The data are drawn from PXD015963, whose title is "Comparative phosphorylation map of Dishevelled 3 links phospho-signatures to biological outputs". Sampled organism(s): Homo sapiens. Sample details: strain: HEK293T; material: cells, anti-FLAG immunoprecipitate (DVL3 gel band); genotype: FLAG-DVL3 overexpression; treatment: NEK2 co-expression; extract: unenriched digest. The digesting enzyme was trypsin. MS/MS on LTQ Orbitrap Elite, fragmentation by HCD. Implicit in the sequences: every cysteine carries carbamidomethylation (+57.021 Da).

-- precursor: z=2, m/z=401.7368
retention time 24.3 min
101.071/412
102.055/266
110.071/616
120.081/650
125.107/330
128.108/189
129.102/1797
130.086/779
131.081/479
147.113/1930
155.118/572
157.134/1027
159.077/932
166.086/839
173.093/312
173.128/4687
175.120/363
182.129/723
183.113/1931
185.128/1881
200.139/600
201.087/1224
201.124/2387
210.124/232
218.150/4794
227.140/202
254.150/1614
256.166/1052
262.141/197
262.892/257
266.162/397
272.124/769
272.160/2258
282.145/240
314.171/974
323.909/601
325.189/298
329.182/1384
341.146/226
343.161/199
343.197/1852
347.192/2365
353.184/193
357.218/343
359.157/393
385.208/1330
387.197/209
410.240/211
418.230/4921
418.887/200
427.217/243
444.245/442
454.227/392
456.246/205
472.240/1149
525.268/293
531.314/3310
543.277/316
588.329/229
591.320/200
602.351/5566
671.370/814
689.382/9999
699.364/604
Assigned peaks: [(689.382, "y7"), (602.351, "y6"), (418.230, "y4"), (218.150, "y2"), (173.128, "a2"), (531.314, "y5"), (201.124, "b2"), (347.192, "y3"), (272.160, "b3"), (183.113, "b2-H2O"), (147.113, "y1"), (185.128, "int AL"), (343.197, "int SALA"), (129.102, "y1-H2O"), (254.150, "b3-H2O"), (329.182, "y3-H2O"), (385.208, "int ALAE"), (201.087, "int AE"), (256.166, "int ALA"), (157.134, "int AL-CO"), (314.171, "int LAE"), (159.077, "int SA"), (671.370, "y7-H2O"), (130.086, "y1-NH3"), (272.124, "int AEA"), (200.139, "y2-H2O"), (131.081, "int SA-CO"), (266.162, "y5 2+"), (173.093, "int AE-CO"), (102.055, "Imm-E")]
First choice: LSALAEAK
Confidence: 99%
Modified residues: none
Calculated mass: 801.4596 Da
Precursor error: -0.7 ppm
Backbone bonds with an ion: 7 of 7
Measured neutral mass: 801.459 Da
Order not shown by the fragments: none